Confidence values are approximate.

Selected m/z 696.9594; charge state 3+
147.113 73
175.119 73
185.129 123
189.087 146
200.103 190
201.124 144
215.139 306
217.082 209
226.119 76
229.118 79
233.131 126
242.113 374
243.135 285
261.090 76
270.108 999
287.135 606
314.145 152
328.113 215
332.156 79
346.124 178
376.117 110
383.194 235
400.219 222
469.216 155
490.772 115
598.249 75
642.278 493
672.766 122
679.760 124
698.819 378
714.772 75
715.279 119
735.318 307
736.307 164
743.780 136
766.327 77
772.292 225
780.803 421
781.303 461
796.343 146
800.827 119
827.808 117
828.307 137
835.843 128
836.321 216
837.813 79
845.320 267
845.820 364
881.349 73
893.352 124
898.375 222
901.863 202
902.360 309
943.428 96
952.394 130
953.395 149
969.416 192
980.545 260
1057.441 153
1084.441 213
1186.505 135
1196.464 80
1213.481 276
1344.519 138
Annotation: 189.09 [int(ES-CO)]; 200.10 [int(QA)]; 215.14 [int(LE-CO)]; 217.08 [int(ES)]; 243.14 [int(LE)]; 261.09 [int(EM)]; 270.11 [b2-NH3]; 287.14 [b2]; 314.15 [y3-H2O]; 328.11 [int(ESE-H2O)]; 332.16 [y3]; 346.12 [int(ESE)]; 376.12 [int(MED)]; 383.19 [b3-NH3]; 400.22 [b3]; 469.22 [y4]; 598.25 [y5]; 672.77 [y11²⁺]; 735.32 [y6]; 772.29 [y13-NH3²⁺]; 780.80 [y13²⁺]; 781.30 [y13²⁺+i]; 836.32 [y14-H2O²⁺]; 845.32 [y14²⁺]; 845.82 [y14²⁺+i]; 881.35 [y7-NH3]; 893.35 [y15-NH3²⁺]; 898.38 [y7]; 901.86 [y15²⁺]; 902.36 [y15²⁺+i]; 952.39 [y8-NH3]; 953.40 [y8-NH3+i]; 969.42 [y8]; 1084.44 [y9]; 1196.46 [y10-NH3]; 1213.48 [y10]; 1344.52 [y11]
Candidate: (+43.01)-DKLESEMEDAYHEHQAN (secure)
Molecular formula: C85H125N25O35S
Mass error: +3.5 ppm
Bond coverage: 12 of 16
Source protein: Splicing factor, proline- and glutamine-rich (SFPQ, P23246)
Position in protein: 517-533
Organism: Homo sapiens
Residues the ladder does not order: D1-K2, S5-E6, Q15-N17

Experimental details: The sample was taken from Homo sapiens. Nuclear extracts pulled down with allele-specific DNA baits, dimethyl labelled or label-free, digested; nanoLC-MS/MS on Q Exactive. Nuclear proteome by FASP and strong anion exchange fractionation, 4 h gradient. Dissociation method: HCD.